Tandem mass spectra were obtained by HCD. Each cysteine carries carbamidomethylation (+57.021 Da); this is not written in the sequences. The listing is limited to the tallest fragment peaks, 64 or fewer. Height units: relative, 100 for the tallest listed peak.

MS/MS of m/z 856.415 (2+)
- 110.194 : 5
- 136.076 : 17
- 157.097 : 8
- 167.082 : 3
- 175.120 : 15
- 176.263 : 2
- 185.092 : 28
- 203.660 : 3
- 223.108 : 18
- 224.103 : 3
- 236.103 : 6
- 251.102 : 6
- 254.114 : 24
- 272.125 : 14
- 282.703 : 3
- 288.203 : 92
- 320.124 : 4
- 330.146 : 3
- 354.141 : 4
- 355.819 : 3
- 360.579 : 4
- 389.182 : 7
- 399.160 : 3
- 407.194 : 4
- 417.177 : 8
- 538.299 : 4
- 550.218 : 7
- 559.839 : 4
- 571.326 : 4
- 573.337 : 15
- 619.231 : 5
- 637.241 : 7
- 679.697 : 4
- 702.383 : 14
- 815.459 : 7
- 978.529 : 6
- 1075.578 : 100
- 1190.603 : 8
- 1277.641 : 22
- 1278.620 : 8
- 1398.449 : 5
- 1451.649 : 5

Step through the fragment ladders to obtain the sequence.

Precursor m/z = 856.415, charge = 2+, neutral mass = 1710.815 Da.

y series read C-terminus first; origin at water plus a proton (19.018):
y1 175.120: +156.102 = R
y2 288.203: +113.083 = L/I
y? 573.337: +285.134 = a gap consistent with E + R, or V + W
y? 702.383: +129.046 = E
y? 815.459: +113.076 = L/I
y? 978.529: +163.070 = Y
y? 1075.578: +97.049 = P
y? 1190.603: +115.025 = D
y? 1277.641: +87.038 = S
MH+ exceeds the last y ion by 434.18, corresponding to a stretch of undetermined residues

b ions read from the N-terminal end; the starting point is a proton (1.007):
b2 185.092: +184.085 = a gap consistent with P + S
b3 272.125: +87.033 = S
b? 637.241: +365.116 = a stretch of undetermined residues

Across the two ladders, b 272.125 to the complement of y 1277.641: 163.06 = Y

These steps get as far as <gap 184.085>SYSDPYLE<gap 285.134>LR, leaving the gaps open. Any L could be I.

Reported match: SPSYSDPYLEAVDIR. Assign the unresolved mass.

184.085 Da is SP, whose residues add up to 184.085.
285.134 Da is AVD, whose residues add up to 285.132.
The whole peptide comes to 1710.810 Da, against 1710.815 measured.

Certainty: 99%
Fragment matches: 1075.578 y9 | 288.203 y2 | 185.092 b2 | 254.114 b3-H2O | 1277.641 y11 | 223.108 int SY-CO | 136.076 immonium Y | 175.120 y1 | 573.337 y5 | 272.125 b3 | 702.383 y6 | 417.177 b4-H2O | 1190.603 y10 | 157.097 a2 | 815.459 y7 | 637.241 b6 | 550.218 int PSYSD | 251.102 int SY | 978.529 y8 | 619.231 b6-H2O | 538.299 y9^2 | 167.082 b2-H2O